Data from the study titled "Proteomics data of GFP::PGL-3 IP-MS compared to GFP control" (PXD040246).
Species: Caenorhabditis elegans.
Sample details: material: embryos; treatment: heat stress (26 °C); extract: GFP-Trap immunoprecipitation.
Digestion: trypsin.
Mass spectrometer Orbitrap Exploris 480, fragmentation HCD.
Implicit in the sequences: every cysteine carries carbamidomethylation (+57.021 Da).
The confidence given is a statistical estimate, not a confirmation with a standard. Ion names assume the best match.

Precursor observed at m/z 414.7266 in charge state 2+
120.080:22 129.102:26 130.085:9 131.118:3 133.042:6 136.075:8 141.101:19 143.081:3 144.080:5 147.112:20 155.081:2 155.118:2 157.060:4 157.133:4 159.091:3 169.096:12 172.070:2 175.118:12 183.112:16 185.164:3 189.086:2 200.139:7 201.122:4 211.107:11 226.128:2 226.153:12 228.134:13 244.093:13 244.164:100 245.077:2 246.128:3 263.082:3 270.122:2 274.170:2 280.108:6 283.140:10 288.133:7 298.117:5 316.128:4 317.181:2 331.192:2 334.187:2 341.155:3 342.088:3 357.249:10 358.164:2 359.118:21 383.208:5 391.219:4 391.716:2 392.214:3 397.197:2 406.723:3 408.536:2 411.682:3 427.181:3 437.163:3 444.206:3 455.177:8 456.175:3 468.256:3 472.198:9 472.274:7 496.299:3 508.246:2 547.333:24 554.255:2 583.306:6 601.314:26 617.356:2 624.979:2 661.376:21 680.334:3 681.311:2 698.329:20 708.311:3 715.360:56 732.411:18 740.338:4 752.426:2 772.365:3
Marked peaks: {"244.16": "y2", "715.36": "y6", "601.31": "y5", "129.10": "y1-18", "359.12": "internal NED", "698.33": "y6-17", "147.11": "y1", "244.09": "internal NE", "228.13": "b2", "226.15": "y2-18", "211.11": "b2-17", "357.25": "y3", "472.20": "b4", "130.09": "y1-17", "455.18": "b4-17", "200.14": "a2", "472.27": "y4", "583.31": "y5-18", "444.21": "a4", "245.08": "internal ED"}
First choice: LNEDIPK 99%
Elemental formula: C36H61N9O13; Monoisotopic mass: 827.4389 Da; Share of listed intensity explained: 54%; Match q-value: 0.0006; From protein: Protein let-418 (let-418, G5EBZ4); Neutral mass: 827.439 Da